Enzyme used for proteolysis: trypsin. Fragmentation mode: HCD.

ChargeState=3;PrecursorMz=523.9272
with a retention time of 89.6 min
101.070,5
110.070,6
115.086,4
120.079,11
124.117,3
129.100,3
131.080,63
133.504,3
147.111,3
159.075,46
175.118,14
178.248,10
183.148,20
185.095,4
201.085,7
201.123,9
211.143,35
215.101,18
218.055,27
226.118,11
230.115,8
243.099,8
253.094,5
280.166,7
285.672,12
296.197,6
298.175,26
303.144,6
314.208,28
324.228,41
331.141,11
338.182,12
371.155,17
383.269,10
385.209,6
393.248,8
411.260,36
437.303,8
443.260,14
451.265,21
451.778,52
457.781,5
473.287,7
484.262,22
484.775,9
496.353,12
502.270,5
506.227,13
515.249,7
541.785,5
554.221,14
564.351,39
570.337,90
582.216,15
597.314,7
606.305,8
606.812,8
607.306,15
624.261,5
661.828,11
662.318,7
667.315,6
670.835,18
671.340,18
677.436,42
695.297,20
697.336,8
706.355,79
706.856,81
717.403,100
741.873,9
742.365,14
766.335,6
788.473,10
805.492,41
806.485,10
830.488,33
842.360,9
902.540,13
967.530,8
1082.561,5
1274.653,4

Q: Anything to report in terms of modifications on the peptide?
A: Modifications to report: none.

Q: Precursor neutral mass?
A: 1568.760 Da [(m/z − 1.00728) × 3].

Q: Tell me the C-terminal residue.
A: Arginine, symbol R.

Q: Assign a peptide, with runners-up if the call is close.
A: SAAEEDHIFPANLR
Confidence: 0.99
Other contenders: none in contention

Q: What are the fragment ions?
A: {"110.070": "imm(H)", "120.079": "imm(F)", "131.080": "a_2", "159.075": "b_2", "175.118": "y_1", "230.115": "b_3", "285.672": "y_5^2", "473.287": "y_4", "541.785": "y_9^2", "570.337": "y_5", "597.314": "y_10-18^2", "606.305": "y_10^2", "606.812": "y_10^2 M+1", "661.828": "y_11-18^2", "662.318": "y_11-17^2", "670.835": "y_11^2", "671.340": "y_11^2 M+1", "697.336": "y_12-18^2", "706.355": "y_12^2", "706.856": "y_12^2 M+1", "717.403": "y_6", "741.873": "y_13^2", "830.488": "y_7", "967.530": "y_8", "1082.561": "y_9"}